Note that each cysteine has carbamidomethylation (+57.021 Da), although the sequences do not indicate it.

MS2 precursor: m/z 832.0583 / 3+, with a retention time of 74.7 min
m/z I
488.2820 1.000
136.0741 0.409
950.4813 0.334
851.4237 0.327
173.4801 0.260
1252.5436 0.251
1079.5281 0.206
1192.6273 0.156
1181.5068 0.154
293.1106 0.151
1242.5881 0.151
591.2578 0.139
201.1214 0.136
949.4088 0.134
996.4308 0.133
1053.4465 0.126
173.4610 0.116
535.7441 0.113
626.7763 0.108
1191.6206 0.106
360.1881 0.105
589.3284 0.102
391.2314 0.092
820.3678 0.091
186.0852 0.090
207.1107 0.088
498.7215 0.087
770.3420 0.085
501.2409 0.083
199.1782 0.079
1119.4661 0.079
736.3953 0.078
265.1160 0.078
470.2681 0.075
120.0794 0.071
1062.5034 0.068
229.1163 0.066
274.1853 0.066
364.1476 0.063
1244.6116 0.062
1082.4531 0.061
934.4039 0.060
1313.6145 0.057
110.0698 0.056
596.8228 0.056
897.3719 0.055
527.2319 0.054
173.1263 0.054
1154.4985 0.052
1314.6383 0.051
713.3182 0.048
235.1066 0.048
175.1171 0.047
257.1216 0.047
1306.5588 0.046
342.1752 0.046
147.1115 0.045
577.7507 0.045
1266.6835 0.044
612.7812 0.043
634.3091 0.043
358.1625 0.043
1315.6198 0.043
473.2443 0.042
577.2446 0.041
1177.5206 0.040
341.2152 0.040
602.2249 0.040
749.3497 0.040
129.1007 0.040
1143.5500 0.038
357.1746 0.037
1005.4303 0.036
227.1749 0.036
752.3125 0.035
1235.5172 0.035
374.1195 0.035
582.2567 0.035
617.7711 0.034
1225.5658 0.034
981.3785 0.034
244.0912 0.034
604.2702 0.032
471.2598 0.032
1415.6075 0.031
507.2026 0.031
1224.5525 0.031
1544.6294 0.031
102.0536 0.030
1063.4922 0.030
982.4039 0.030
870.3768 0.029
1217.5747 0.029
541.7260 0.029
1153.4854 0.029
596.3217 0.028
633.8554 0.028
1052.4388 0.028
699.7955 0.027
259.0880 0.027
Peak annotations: {"y1 +K": 147.1115, "y3 +PF": 391.2314, "y4 +P": 488.2820, "y5 +T": 589.3284, "y6 +F": 736.3953, "y7 +D": 851.4237, "y8 +V": 950.4813, "y9 +E": 1079.5281, "y10 +Y": 1242.5881, "b2 +VT": 201.1214, "b4 +YH": 501.2409, "b6 +PD": 713.3182, "b7 +G": 770.3420, "b9 +PE": 996.4308, "b9^2": 498.7215, "b10 +G": 1053.4465, "b10^2": 527.2319, "b11 +Q": 1181.5068, "b11^2": 591.2578, "b12 +A": 1252.5436, "b12^2": 626.7763, "b13 +Y": 1415.6075, "y1-H2O": 129.1007, "y4-H2O": 470.2681, "y4-NH3": 471.2598, "y6-NH3^2": 360.1881, "y9-NH3": 1062.5034, "y10-NH3": 1225.5658, "b11-H2O^2": 582.2567, "b12-NH3": 1235.5172, "b12-H2O^2": 617.7711, "b13-NH3^2": 699.7955, "a2": 173.1263, "a4": 473.2443, "a12": 1224.5525, "internal-GQ": 186.0852, "internal-AY-CO": 207.1107, "internal-AY": 235.1066, "internal-GQA": 257.1216, "internal-TY": 265.1160, "internal-YE": 293.1106, "internal-PPF": 342.1752, "internal-AYE": 364.1476, "internal-YEVD": 507.2026, "immonium E": 102.0536, "immonium H": 110.0698, "immonium F": 120.0794, "immonium Y": 136.0741}
First choice: VTYHPDGPEGQAYEVDFTPPFK (0.99)
Modified residues: none
Elemental formula: C116H160N26O36
Calculated monoisotopic mass: 2493.1489 Da
Backbone bonds with an ion: 16 of 21
Protein match: Lysine--tRNA ligase (H4Q32_000966, A0ABQ8MH29)
Likely interfering peptide: DLEEDIEADTSGDVR, charge 2, m/z 832.37; its peaks: y1 175.1171, b2 229.1163, y2 274.1853, b5 602.2249, y6 634.3091, y8 820.3678, y9 949.4088, y11 1177.5206, y12 1306.5588

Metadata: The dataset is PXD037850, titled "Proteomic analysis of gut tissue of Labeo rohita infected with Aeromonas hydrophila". The biological material was derived from Labeo rohita. Conditions of this sample: material: intestine tissue; treatment: vehicle (PBS injection); time: 48 hours post infection. Proteolysis was carried out with trypsin. MS/MS on Orbitrap Fusion, fragmentation by HCD.